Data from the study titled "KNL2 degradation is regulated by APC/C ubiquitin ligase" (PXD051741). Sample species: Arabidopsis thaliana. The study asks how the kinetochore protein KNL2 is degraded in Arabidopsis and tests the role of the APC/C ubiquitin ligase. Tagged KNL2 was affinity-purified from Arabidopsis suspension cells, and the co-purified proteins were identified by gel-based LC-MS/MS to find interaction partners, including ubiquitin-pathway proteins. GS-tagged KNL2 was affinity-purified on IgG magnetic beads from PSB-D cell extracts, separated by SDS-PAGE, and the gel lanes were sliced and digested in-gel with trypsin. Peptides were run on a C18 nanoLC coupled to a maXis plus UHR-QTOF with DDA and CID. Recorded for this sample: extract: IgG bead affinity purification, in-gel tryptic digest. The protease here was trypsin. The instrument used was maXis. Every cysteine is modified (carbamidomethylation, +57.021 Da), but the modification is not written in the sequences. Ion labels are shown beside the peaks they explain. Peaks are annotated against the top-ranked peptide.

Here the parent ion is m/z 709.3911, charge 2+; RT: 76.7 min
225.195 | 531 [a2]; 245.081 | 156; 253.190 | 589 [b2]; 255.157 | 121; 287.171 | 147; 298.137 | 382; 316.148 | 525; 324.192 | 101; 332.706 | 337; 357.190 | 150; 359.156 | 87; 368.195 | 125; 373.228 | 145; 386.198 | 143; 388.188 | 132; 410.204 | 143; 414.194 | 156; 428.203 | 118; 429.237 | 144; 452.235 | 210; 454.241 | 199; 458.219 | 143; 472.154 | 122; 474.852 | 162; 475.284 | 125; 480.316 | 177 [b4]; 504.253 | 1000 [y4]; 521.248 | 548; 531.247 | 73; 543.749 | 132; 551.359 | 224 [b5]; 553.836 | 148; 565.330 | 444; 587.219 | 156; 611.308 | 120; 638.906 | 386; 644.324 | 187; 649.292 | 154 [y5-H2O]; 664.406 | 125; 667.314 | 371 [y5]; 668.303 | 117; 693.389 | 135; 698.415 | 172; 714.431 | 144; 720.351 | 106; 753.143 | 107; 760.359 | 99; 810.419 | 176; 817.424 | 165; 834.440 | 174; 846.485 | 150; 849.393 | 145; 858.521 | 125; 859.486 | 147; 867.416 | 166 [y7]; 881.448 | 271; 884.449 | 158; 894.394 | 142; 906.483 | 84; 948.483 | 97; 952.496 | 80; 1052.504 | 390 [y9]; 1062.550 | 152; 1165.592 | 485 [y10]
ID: [Delta:H(2)C(2)]-LILNASLYPEMK
Confidence: strong, 85%
Other contenders: other, very weak, 15%
Mods: an acetaldehyde adduct on the N-terminus
Precursor mass error: -0.7 ppm
Bonds covered: 6 of 11
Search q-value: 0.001
Neutral mass: 1416.768 Da
Order not shown by the fragments: L1-I2, S6-L7, P9-K12